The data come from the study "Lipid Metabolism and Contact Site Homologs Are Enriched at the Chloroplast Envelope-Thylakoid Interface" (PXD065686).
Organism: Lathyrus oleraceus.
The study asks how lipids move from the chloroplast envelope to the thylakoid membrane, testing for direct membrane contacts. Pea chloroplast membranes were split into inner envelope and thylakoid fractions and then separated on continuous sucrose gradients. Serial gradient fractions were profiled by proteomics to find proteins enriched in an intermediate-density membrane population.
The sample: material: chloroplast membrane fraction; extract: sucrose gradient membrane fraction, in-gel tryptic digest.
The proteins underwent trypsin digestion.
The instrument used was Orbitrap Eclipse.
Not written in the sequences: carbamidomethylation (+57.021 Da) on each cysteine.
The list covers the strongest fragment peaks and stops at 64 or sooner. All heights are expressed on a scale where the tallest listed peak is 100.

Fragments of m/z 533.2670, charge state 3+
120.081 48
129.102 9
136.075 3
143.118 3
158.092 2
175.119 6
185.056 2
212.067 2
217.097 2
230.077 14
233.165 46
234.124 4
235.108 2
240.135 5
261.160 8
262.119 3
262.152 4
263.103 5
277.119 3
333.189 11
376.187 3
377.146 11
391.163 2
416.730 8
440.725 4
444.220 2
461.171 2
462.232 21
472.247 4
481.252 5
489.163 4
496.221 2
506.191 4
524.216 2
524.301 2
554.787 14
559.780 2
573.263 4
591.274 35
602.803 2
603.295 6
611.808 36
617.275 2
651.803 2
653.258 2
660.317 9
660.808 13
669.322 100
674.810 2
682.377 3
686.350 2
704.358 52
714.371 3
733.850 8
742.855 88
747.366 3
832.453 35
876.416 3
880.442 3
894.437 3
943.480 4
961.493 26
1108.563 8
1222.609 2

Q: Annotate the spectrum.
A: 669.322 -> y11++, 742.855 -> y12++, 704.358 -> y6, 120.081 -> immonium F, 233.165 -> a2, 611.808 -> y10++, 591.274 -> y5, 832.453 -> y7, 961.493 -> y8, 462.232 -> y4, 554.787 -> y9++, 230.077 -> DN internal, 660.808 -> y11-NH3++, 377.146 -> FDN internal, 333.189 -> y3, 660.317 -> b11-NH3++, 1108.563 -> y9, 416.730 -> y7++, 733.850 -> y12-H2O++, 261.160 -> b2, 175.119 -> y1, 603.295 -> y10-NH3++, 481.252 -> y8++, 263.103 -> FD internal, 262.152 -> y2, 472.247 -> y8-H2O++, 234.124 -> NF-CO internal, 573.263 -> y5-H2O, 506.191 -> DNFE internal, 943.480 -> y8-H2O, 262.119 -> NF internal, 277.119 -> FE internal, 894.437 -> b7, 376.187 -> b3, 235.108 -> FD-CO internal, 524.216 -> FDNF internal, 391.163 -> NFE internal, 158.092 -> y1-NH3, 686.350 -> y6-H2O, 602.803 -> y10-H2O++, 444.220 -> y4-H2O, 559.780 -> b9-H2O++, 1222.609 -> y10

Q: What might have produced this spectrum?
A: LFDNFEKLEEASR
Certainty: confident, 99%

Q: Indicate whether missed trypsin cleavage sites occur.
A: 1 in total, after K7.

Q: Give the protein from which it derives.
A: Uncharacterized protein (KIW84_057006, A0A9D5AHJ7, Pisum sativum), residues 186 to 198.

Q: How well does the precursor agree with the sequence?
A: The expected m/z is 533.2667, making the error +0.5 ppm.